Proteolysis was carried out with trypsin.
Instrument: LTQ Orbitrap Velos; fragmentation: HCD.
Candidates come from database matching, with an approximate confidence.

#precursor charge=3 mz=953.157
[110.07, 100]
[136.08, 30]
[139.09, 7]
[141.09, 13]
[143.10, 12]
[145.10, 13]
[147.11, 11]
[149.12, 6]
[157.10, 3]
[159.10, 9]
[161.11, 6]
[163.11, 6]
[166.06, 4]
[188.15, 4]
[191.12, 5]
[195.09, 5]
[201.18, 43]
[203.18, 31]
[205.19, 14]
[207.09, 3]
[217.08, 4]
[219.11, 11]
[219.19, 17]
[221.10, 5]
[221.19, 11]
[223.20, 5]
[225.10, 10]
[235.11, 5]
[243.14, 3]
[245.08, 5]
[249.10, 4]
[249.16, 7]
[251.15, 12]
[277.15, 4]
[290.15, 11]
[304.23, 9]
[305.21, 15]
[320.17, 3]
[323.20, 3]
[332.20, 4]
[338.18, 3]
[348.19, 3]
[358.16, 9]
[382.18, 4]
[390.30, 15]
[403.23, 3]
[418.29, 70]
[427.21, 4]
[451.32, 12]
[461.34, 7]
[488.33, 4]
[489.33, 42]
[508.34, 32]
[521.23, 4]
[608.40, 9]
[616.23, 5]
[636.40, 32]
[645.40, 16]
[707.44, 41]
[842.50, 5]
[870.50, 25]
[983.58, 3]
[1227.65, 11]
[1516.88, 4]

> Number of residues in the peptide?
The peptide is 19 residues long.

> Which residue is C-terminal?
Residue: lysine (K).

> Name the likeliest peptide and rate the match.
#1 (+304.21)-LAFAYLEDLHSEFDEQHGK(+304.21), firm

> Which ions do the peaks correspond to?
110.07 = immonium H, 418.29 = b1+, 489.33 = b2+, 707.44 = b4+, 636.40 = b3+, 508.34 = y2+, 136.08 = immonium Y, 870.50 = b5+, 645.40 = y3+, 305.21 = cleaved tag, 390.30 = a1+, 251.15 = internal LH, 451.32 = y1+, 290.15 = internal AFA, 219.11 = internal AF, 1227.65 = b8+, 225.10 = internal HS, 608.40 = a3+, 358.16 = internal LED, 461.34 = a2+, 249.16 = internal YL-CO, 842.50 = a5+, 191.12 = internal AF-CO, 245.08 = internal ED, 195.09 = internal HG, 235.11 = internal AY, 217.08 = internal SE, 521.23 = internal YLED, 382.18 = internal FAY, 277.15 = internal YL, 348.19 = internal AYL, 243.14 = internal LE, 338.18 = internal LHS, 323.20 = y3++, 320.17 = internal LHS-H2O, 983.58 = b6+, 207.09 = internal HS-H2O